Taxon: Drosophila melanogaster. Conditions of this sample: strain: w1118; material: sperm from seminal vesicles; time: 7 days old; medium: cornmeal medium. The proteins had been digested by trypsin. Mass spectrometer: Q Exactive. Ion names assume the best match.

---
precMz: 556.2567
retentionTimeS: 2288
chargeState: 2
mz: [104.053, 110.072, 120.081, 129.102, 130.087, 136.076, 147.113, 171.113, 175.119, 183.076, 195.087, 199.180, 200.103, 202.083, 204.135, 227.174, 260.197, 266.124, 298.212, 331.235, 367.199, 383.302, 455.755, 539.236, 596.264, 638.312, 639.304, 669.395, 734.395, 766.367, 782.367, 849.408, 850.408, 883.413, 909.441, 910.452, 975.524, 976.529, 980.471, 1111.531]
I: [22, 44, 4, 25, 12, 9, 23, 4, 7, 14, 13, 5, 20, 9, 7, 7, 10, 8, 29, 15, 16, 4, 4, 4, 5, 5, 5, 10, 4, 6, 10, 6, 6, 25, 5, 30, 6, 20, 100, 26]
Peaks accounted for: 104.053 -> imm. M; 129.102 -> y1-H2O+; 130.087 -> y1-NH3+; 136.076 -> imm. Y; 147.113 -> y1+; 204.135 -> y2+; 367.199 -> y3+; 782.367 -> y7+; 883.413 -> y8+; 980.471 -> y9+
Proposed sequence: MPTDNSVYGK 0.99
Modifications: none | Precursor error: -2.4 ppm | Intensity explained: 43% | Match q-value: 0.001 | Source protein: GH18077p (Dmel\CG6614, Q9VKG0) | Residues: 866-875 | Species: Drosophila melanogaster
Further peaks fit a co-eluting peptide: HGALC(+57.02)VQTVK (2+), giving 195.087 -> b2+; 266.124 -> b3+; 638.312 -> b6+; 766.367 -> b7+; 975.524 -> y9+